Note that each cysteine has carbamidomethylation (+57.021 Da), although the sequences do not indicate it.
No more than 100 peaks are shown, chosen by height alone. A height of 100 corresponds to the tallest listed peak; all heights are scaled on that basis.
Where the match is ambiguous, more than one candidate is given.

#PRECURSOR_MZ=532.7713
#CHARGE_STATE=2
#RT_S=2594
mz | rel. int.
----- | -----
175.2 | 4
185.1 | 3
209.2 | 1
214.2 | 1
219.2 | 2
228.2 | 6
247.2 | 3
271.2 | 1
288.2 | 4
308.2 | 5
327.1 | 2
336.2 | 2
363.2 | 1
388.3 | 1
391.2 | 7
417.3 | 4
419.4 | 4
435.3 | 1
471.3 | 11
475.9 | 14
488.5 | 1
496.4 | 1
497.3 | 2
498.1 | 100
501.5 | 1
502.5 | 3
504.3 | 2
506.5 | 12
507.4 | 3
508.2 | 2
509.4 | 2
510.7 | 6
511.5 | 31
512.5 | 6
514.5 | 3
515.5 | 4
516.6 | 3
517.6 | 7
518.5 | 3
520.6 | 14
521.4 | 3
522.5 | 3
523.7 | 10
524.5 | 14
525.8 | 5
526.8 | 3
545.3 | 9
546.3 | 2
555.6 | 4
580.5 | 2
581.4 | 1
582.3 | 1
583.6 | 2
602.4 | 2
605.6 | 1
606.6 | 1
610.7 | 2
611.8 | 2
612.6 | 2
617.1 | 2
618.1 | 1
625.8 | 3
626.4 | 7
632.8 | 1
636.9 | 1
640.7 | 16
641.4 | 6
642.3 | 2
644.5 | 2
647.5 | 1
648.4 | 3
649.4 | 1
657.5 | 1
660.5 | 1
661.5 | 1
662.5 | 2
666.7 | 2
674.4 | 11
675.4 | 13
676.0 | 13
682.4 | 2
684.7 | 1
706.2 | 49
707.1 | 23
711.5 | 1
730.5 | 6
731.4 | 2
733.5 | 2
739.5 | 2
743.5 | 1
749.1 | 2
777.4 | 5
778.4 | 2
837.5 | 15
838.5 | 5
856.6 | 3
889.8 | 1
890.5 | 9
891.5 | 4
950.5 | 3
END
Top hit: (carb)-ALYEQEIR
Confidence in the match: 0.90
Mass error: -1.7 ppm
Backbone bonds with an ion: 7 of 7
Protein: Neurofilament light polypeptide (Nefl, P08551)
Organism: Mus musculus
Residues whose order the peaks leave open: none
Matched peaks: y1 175.2, y2 288.2, y3 417.3, y4 545.3, y5 674.4, y6 837.5, y7 950.5, y7++ 475.9, b2 228.2, b3 391.2, b5 648.4, b6 777.4, b7 890.5, precursor-H2O++ 523.7, y4 iso1 546.3, b5 iso1 649.4, b6 iso1 778.4, y6 iso1 838.5, b7 iso1 891.5

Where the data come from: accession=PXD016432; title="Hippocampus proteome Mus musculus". Species of origin: Mus musculus. The study tested whether faecal microbiota transplant from aged donor mice into antibiotic-treated young adult recipients alters the hippocampus, comparing recipients of aged-donor and age-matched adult-donor microbiota. Label-free quantitative proteomics was applied to recipient hippocampus tissue. Protease used: trypsin. MS instrument: Orbitrap Fusion ETD | fragmentation: CID. Fragment masses are of low resolution, good to about 0.5 m/z.